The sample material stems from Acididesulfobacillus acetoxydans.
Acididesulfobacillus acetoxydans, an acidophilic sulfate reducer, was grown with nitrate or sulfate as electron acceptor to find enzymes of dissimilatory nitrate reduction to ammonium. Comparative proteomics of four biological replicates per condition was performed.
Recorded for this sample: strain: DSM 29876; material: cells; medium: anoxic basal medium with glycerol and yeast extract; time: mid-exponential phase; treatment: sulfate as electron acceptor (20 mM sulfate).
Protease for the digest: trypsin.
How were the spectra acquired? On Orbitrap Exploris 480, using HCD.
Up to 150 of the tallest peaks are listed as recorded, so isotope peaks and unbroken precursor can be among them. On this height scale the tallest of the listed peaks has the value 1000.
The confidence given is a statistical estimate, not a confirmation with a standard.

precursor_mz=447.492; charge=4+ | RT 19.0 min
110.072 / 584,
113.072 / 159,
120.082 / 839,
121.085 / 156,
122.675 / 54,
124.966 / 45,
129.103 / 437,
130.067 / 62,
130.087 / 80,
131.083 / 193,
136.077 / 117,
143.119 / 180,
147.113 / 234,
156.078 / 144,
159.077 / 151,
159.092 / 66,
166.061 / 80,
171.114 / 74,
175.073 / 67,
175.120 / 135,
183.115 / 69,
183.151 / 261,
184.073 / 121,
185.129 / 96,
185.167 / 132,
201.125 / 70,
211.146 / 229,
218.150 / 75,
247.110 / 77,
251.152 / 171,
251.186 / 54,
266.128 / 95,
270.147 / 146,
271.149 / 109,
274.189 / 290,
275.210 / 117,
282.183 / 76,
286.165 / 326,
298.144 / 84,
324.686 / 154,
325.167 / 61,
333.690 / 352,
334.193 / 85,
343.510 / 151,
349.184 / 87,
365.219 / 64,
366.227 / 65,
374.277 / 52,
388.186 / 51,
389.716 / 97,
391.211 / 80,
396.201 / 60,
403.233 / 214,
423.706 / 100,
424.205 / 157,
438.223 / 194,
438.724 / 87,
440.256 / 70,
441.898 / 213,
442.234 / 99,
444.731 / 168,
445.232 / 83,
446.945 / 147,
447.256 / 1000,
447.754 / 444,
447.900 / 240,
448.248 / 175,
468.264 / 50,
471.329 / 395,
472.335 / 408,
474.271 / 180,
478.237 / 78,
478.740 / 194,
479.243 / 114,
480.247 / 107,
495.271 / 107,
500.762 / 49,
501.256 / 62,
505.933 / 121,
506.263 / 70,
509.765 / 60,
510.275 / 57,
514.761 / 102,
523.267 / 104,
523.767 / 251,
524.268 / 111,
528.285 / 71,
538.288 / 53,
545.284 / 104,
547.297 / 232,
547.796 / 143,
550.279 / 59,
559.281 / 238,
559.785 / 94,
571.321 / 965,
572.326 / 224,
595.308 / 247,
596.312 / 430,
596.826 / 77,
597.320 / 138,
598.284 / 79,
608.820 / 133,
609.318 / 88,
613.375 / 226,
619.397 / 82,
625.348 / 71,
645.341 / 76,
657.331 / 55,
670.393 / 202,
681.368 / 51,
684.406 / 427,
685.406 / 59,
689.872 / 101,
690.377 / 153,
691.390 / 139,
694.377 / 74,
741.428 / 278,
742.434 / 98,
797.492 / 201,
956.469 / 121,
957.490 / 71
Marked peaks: y1 +R 175.120, y2 +V 274.189, y3 +E 403.233, y4 +A 474.271, y5 +P 571.321, y5 2+ 286.165, y6 +V 670.393, y7 +A 741.428, y9 2+ +GH 468.264, y11 2+ +SA 547.297, y12 2+ +V 596.826, y13 2+ +W 689.872, y14 3+ +H 505.933, b2 +GT 159.077, b5 +LHW 595.308, b6 +V 694.377, b10 2+ 523.767, b11 2+ +A 559.281, b12 2+ +V 608.820, b16 3+ 538.288, y10-NH3 2+ 495.271, y13-NH3 2+ 681.368, b4-H2O 391.211, b10-H2O 2+ 514.761, b11-H2O 2+ 550.279, a2 131.083, AGH internal 266.128, PAE internal 298.144, H immonium 110.072, W immonium 159.092, y14 3+ isotope 506.263, b10 2+ isotope 524.268, y11 2+ isotope 547.796, b11 2+ isotope 559.785, y5 isotope 572.326, b12 2+ isotope 609.318, y13 2+ isotope 690.377, y7 isotope 742.434
Best candidate: GTLHWVSAGHAVPAEVR - 99%
Modified residues: none
Backbone bonds with an ion: 13 of 16